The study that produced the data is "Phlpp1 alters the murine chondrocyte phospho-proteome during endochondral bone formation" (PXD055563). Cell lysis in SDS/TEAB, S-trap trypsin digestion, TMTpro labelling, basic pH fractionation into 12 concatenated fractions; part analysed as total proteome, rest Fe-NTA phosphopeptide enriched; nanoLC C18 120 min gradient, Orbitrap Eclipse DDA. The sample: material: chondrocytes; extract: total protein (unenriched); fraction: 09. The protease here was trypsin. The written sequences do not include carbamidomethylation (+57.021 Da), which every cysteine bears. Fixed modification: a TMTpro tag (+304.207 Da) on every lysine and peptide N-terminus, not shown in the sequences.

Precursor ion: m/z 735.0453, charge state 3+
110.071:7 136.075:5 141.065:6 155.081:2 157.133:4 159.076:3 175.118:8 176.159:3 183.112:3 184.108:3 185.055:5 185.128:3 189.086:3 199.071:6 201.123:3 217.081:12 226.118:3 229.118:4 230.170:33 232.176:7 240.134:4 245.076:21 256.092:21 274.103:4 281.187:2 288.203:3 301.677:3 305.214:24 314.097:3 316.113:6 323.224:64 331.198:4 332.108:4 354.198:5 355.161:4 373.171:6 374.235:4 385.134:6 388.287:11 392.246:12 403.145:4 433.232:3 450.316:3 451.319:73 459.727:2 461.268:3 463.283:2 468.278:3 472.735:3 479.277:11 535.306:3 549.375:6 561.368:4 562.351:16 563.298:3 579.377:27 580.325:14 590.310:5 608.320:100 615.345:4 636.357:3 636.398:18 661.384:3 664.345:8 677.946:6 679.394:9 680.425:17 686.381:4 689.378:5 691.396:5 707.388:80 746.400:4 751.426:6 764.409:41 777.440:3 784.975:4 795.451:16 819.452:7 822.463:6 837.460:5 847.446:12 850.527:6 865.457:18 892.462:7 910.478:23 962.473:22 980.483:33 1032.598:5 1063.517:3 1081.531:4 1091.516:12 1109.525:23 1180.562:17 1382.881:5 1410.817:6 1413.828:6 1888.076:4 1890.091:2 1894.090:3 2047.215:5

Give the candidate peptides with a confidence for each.
SSEVGTDEALDDTQK - high, 99%

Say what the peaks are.
GT-H2O internal	141.07
AL-CO internal	157.13
GT internal	159.08
AL internal	185.13
SE-CO internal	189.09
SE-H2O internal	199.07
EV-CO internal	201.12
SE internal	217.08
EV internal	229.12
DE internal	245.08
GTD-H2O internal	256.09
GTD internal	274.10
whole tag	305.21
DDT-H2O internal	314.10
DEA internal	316.11
DDT internal	332.11
SEVG internal	373.17
b1	392.25
GTDE internal	403.15
y1	451.32
b2-H2O	461.27
b2	479.28
y2-H2O	561.37
y2-NH3	562.35
y2	579.38
a3	580.33
b3-H2O	590.31
b3	608.32
a4	679.39
y3	680.43
b4-H2O	689.38
b4	707.39
b5-H2O	746.40
b5	764.41
y4-H2O	777.44
y4	795.45
a6	837.46
b6-H2O	847.45
b6	865.46
y5-H2O	892.46
y5	910.48
b7-H2O	962.47
b7	980.48
a8	1081.53
b8-H2O	1091.52
b8	1109.53
b9	1180.56